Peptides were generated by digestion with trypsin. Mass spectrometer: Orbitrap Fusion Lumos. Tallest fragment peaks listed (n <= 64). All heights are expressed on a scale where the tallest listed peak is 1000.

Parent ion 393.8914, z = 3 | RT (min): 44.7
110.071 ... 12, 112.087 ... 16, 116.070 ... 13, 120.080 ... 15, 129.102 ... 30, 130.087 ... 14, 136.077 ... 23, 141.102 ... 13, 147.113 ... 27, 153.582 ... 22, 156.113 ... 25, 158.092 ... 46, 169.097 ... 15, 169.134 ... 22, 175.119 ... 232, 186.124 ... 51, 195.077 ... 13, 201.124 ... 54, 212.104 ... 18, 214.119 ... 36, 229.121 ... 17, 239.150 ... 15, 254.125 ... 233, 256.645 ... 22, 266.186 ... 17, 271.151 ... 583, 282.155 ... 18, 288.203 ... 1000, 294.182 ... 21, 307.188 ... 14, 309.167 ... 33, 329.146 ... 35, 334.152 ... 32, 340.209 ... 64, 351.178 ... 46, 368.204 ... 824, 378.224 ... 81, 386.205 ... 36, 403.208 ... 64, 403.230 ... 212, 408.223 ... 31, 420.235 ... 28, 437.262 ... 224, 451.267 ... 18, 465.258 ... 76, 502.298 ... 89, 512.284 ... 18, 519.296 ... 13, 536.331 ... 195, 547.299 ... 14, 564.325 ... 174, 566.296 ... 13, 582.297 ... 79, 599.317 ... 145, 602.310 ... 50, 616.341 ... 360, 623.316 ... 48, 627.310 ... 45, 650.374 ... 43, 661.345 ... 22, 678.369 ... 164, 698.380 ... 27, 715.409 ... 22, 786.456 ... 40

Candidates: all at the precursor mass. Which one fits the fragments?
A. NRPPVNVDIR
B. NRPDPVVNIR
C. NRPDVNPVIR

Candidate A. Ion matches (b and y): 12 for A, 5 for B and 6 for C.

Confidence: 99%
Explained peaks:
mz,ion
175.12,y1
288.20,y2
403.23,y3
502.30,y4
616.34,y5
715.41,y6
271.15,b2
136.08,b2++
368.20,b3
465.26,b4
564.33,b5
678.37,b6
158.09,y1-NH3
386.21,y3-NH3
599.32,y5-NH3
698.38,y6-NH3
254.13,b2-NH3
351.18,b3-NH3
547.30,b5-NH3
661.35,b6-NH3
340.21,a3
437.26,a4
536.33,a5
650.37,a6
186.12,internal VN-CO
214.12,internal VN
294.18,internal PPV
329.15,internal NVD
408.22,internal PPVN
112.09,imm(R-NH3)